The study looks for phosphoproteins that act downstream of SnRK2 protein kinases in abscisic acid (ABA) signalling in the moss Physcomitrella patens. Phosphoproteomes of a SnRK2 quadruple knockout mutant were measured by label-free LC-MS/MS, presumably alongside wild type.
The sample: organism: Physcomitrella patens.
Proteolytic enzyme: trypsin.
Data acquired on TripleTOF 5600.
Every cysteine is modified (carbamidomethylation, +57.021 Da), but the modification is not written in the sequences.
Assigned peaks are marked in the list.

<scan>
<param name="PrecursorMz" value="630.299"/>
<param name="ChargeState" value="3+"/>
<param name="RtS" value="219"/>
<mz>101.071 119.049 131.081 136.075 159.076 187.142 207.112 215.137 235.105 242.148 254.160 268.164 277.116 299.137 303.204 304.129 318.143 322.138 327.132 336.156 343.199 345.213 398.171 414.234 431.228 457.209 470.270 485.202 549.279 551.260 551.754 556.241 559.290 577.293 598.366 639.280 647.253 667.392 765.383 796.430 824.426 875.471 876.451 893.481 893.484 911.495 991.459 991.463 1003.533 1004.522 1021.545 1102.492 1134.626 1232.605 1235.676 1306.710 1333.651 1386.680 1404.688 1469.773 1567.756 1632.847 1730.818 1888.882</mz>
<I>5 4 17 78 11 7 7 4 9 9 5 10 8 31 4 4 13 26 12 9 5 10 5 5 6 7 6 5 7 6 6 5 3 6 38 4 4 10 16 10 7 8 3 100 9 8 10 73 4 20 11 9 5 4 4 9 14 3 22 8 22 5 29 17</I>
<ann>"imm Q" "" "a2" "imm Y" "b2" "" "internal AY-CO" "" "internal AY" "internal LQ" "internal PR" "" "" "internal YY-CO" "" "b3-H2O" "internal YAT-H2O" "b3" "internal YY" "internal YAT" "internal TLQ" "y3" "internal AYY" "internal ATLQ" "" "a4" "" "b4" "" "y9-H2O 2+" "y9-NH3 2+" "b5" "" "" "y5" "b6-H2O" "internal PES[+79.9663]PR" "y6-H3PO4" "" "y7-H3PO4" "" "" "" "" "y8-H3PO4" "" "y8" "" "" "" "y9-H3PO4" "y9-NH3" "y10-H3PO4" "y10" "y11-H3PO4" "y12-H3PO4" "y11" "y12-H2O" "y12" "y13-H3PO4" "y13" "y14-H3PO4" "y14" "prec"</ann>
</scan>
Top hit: SAYYATLQPES[+79.9663]PRPTK - very strong
Modifications: phosphorylation on S11 | Formula: C81H126N21O29P | Calculated mass: 1887.8768 Da | Explained intensity: 64% | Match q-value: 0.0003 | Stretches of unproven order: S1-A2, L7-Q8, P9-S11, P12-R13, P14-K16